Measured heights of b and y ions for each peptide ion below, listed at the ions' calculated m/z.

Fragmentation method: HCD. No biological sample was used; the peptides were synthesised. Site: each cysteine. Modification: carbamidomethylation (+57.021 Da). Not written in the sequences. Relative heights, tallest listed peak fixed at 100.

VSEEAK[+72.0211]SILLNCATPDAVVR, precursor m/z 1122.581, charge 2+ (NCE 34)
175.119	51	y1
274.187	22	y2
316.150	7	b3
373.256	21	y3
444.293	92	y4
445.193	11	b4
516.230	21	b5
559.320	6	y5
656.373	100	y6
716.346	6	b6
757.420	35	y7
828.457	25	y8
916.462	8	b8

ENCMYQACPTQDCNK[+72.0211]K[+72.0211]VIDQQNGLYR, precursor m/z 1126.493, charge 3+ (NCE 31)
175.119	34	y1
244.093	9	b2
338.182	33	y2
404.123	1	b3
439.728	15	y7 2+
451.266	4	y3
508.288	32	y4
622.331	34	y5
750.389	34	y6
803.433	5	y12 2+
826.286	5	b6
878.448	33	y7
993.475	100	y8
1106.559	89	y9
1205.627	62	y10
1405.743	27	y11
1719.902	4	y13

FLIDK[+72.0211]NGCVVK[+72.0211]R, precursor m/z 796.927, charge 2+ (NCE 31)
175.119	100	y1
261.160	77	b2
375.235	41	y2
395.716	1	y6 2+
452.737	5	y7 2+
474.303	25	y3
489.271	8	b4
510.745	7	b8 2+
573.372	8	y4
689.387	4	b5
709.871	6	b11 2+
733.403	1	y5
790.424	14	y6
860.451	1	b7
904.467	1	y7
1119.550	8	b9
1219.610	1	y9

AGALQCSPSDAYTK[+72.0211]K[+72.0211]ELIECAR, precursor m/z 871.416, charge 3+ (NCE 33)
129.066	15	b2
175.119	100	y1
200.103	52	b3
246.156	22	y2
313.187	25	b4
441.246	13	b5
648.313	11	y5
982.967	18	b17 2+

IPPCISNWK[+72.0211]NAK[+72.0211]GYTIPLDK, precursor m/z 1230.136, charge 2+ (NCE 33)
147.113	8	y1
211.144	16	b2
262.140	36	y2
375.224	5	y3
472.277	100	y4
585.361	5	y5
686.408	4	y6
849.472	3	y7
906.493	7	y8
1291.689	4	y11

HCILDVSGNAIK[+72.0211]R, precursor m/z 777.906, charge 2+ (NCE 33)
175.119	45	y1
375.235	7	y2
559.356	5	y4
730.421	21	y6
817.453	55	y7
916.521	65	y8
1031.548	66	y9
1144.632	100	y10
1257.716	98	y11

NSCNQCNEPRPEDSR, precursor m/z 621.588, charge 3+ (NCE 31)
175.119	10	y1
202.082	20	b2
262.151	100	y2
362.113	8	b3
377.178	4	y3
380.191	1	y6 2+
428.717	38	y7 2+
476.156	2	b4
493.239	10	y8 2+
550.260	25	y9 2+
603.273	15	y5
630.275	23	y10 2+
694.305	25	y11 2+
751.326	46	y12 2+
831.341	40	y13 2+
844.823	1	b14 2+
856.427	5	y7
874.857	3	y14 2+
985.470	1	y8
1007.331	1	b8
1104.383	1	b9

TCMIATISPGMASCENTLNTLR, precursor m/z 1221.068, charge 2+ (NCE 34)
175.119	21	y1
262.086	100	b2
288.203	17	y2
393.126	69	b3
503.294	13	y4
506.210	20	b4
616.378	11	y5
1207.574	12	y10
1563.725	95	y14
1650.757	74	y15
1763.841	13	y16
1864.889	13	y17

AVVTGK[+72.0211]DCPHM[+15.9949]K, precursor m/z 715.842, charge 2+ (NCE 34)
147.113	11	y1
171.113	100	b2
270.181	26	b3
294.148	19	y2
371.229	10	b4
431.207	14	y3
528.260	32	y4
530.731	7	y8 2+
569.271	2	b10 2+
1060.455	10	y8
1137.536	2	b10

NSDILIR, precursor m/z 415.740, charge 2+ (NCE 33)
175.119	100	y1
202.082	16	b2
288.203	12	y2
317.109	7	b3
401.287	14	y3
514.371	20	y4

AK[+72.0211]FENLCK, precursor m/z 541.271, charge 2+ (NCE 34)
147.113	31	y1
272.160	100	b2
419.229	12	b3
505.752	14	y7 2+
534.270	14	y4
548.271	3	b4
662.314	5	b5
775.398	4	b6